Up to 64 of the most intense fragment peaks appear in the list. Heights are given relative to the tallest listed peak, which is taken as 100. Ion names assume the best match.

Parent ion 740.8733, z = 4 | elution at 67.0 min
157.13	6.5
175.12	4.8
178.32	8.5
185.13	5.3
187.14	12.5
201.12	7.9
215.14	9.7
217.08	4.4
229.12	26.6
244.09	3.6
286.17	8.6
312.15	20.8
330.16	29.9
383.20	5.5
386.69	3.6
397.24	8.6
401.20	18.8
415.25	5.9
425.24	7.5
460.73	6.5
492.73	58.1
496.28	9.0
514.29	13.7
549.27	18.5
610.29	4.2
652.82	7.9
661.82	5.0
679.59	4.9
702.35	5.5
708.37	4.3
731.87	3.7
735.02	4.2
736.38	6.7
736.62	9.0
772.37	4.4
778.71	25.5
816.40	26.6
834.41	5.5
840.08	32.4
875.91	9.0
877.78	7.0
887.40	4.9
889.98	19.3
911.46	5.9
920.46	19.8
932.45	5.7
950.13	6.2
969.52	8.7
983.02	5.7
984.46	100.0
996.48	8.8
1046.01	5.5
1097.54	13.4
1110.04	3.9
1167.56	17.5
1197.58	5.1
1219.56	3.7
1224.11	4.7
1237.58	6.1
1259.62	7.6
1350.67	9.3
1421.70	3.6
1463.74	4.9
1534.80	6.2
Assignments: 157.13 (internal LA-28); 175.12 (y1); 185.13 (internal LA); 187.14 (internal TL-28); 201.12 (a2); 215.14 (internal TL); 217.08 (internal DT); 229.12 (b2); 244.09 (internal DQ); 286.17 (internal TLA); 312.15 (b3-18); 330.16 (b3); 386.69 (y6(2+)); 397.24 (internal SVLP); 401.20 (internal DTLA); 425.24 (b4-18); 460.73 (y8-64(2+)); 492.73 (y8(2+)); 496.28 (b5-18); 514.29 (b5); 549.27 (y9(2+)); 736.38 (p-18(4+)); 736.62 (p-17(4+)); 772.37 (y6); 778.71 (y20(3+)); 816.40 (y21(3+)); 840.08 (y22(3+)); 875.91 (y15(2+)); 877.78 (y23(3+)); 887.40 (y7); 911.46 (y24(3+)); 920.46 (y8-64); 932.45 (y16(2+)); 969.52 (b9); 984.46 (y8); 996.48 (y17(2+)); 1046.01 (y18(2+)); 1097.54 (y9); 1110.04 (y19(2+)); 1167.56 (y20(2+)); 1259.62 (y22(2+))
What it could be:
1) IDTLAIDQVQIHENSSVLPDEM[+15.9949]LAHR, probability 0.99
Elemental formula: C126H206N36O44S
Calculated mass: 2959.4709 Da
Mass error: -2.3 ppm
Matched intensity: 81%
Bonds covered: 15 of 25
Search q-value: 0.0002
Stretches of unproven order: I1-D2, H12-V17, E21-H25

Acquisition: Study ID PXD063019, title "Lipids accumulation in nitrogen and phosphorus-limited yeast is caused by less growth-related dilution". Species in the dataset: Yarrowia lipolytica and Rhodotorula toruloides. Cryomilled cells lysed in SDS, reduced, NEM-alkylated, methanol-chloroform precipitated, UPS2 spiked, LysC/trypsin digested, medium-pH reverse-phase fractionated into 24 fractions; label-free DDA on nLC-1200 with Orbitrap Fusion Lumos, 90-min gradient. Recorded for this sample: strain: IFO0880; material: cells; method: label-free data-dependent acquisition, Orbitrap Fusion Lumos. The protease here was trypsin. Method used for fragmentation: HCD.